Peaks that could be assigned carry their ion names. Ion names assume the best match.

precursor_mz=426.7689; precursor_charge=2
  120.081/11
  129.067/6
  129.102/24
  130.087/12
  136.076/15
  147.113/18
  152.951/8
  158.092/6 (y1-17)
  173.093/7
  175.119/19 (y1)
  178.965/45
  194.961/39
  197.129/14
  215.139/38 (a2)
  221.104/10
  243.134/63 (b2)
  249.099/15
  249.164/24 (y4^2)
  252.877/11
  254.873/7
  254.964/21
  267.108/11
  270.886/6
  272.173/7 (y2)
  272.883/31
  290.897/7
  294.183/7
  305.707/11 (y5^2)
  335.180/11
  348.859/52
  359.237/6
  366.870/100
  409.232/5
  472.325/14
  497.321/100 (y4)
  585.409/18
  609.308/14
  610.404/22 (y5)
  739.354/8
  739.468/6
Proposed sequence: LEIPKPR
Chance of being right: 80%
Observed mass: 851.523 Da

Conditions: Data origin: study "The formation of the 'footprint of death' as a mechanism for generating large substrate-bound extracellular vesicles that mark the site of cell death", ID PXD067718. The biological source of the sample is Homo sapiens. Sample conditions: strain: A431; treatment: BH3-mimetic cocktail (ABT-737 plus S63845); dose: 2.5 µM ABT-737, 0.5 µM S63845. The sample was digested using trypsin. Fragmentation by HCD; spectra measured on Orbitrap Eclipse.